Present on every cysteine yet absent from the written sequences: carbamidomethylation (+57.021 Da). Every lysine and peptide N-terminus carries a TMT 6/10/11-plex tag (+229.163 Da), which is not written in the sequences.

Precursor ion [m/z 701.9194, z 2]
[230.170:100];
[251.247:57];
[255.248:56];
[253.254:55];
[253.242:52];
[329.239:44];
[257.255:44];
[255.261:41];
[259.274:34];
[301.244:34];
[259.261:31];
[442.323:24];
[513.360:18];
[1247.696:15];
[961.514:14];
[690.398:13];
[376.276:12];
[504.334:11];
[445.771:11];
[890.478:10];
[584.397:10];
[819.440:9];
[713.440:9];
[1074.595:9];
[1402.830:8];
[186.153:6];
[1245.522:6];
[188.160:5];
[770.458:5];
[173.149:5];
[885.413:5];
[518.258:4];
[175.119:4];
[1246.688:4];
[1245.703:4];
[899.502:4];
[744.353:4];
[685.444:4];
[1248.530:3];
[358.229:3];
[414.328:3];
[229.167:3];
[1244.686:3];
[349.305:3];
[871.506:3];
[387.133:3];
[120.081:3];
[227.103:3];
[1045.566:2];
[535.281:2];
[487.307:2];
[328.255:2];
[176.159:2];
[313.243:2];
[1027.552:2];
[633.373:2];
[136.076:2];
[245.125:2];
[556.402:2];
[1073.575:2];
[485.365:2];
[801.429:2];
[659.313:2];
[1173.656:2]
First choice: VIAAEGEQK
Certainty: probable
Modifications: only the fixed ones | Molecular formula: C56[13C]8H109N13[15N]2O19 | Calculated mass: 1401.8233 Da | Cleavages seen: 8 of 8 | Order not shown by the fragments: none
Fragment matches: {"376.276": "y1", "504.334": "y2", "633.373": "y3", "690.398": "y4", "819.440": "y5", "890.478": "y6", "961.514": "y7", "1074.595": "y8", "329.239": "b1", "442.323": "b2", "513.360": "b3", "584.397": "b4", "713.440": "b5", "770.458": "b6", "899.502": "b7", "487.307": "y2-NH3", "801.429": "y5-H2O", "301.244": "a1", "414.328": "a2", "485.365": "a3", "556.402": "a4", "685.444": "a5", "871.506": "a7", "1402.830": "precursor", "230.170": "cleaved tag"}

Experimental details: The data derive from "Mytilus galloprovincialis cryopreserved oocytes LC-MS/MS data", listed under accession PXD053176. Source organism: Mytilus galloprovincialis. Sample details: material: oocytes; multiplexed conditions: seawater control, DMSO 1.5 M, ethylene glycol 1.5 M, each cryoprotectant with flash freezing or monitored slow freezing; fraction: 3. The sample was digested using trypsin. Spectra were acquired on LTQ Orbitrap Elite.